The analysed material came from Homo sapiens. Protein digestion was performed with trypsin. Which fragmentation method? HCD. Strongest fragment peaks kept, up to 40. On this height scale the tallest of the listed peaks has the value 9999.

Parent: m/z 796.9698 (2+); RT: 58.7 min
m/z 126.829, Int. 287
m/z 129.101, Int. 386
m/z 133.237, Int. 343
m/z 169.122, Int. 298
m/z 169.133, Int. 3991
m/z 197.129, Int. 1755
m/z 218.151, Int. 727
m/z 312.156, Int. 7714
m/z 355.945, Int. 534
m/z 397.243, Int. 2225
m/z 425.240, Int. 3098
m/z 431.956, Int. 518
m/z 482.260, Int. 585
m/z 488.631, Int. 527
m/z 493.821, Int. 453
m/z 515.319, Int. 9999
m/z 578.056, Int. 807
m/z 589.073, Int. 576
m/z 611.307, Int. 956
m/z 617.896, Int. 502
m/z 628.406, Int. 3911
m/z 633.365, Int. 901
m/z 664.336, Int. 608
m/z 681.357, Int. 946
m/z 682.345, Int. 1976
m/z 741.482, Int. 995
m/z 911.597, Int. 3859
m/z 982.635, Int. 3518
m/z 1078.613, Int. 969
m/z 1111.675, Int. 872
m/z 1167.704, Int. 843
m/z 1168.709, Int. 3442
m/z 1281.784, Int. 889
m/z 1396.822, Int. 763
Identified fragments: y1-H2O 129.101 | a2 169.133 | b2 197.129 | y2 218.151 | b3 312.156 | a4 397.243 | b4 425.240 | b5 482.260 | y5 515.319 | b6 611.307 | y6 628.406 | b7-H2O 664.336 | b7 682.345 | y7 741.482 | y9 911.597 | y10 982.635 | b11 1078.613 | y11 1111.675 | y12 1168.709 | y13 1281.784 | y14 1396.822
Rank 1: PVDLGQ[Deamidated]ALGLLPSLAK (0.99)
Species: Homo sapiens | Observed mass: 1591.925 Da